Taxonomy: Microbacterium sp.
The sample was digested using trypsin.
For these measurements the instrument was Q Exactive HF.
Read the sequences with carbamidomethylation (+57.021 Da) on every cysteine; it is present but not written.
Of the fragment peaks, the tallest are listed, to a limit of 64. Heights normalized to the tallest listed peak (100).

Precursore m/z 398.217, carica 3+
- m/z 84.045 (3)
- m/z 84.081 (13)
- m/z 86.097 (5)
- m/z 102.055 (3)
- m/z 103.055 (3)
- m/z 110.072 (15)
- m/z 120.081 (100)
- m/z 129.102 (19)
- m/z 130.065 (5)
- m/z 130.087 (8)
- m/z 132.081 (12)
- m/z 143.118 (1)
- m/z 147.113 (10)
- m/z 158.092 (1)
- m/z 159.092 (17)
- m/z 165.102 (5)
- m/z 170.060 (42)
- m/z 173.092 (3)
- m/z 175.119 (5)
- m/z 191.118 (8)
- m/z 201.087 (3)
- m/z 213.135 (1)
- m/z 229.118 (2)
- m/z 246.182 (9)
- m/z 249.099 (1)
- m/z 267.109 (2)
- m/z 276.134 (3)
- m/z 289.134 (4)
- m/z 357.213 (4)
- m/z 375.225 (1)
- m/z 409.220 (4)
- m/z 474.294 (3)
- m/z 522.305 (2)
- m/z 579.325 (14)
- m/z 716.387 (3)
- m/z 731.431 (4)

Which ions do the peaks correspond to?
y1 +K	147.113
y2 +V	246.182
y3 +E	375.225
y4 +V	474.294
y6 +EK	731.431
y1-H2O	129.102
y1-NH3	130.087
y3-H2O	357.213
int(VE)	229.118
int(FQ)	276.134
imm E-H2O	84.045
imm K-NH3	84.081
imm E	102.055
imm F	120.081
imm W	159.092

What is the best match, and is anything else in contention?
#1 WFQEKVEVK (firm, 99%)
Probably mixed in: FAEEHGISFR (3+, m/z 398.20): y1 175.119, y3 409.220, y4 522.305, y5 579.325, y6 716.387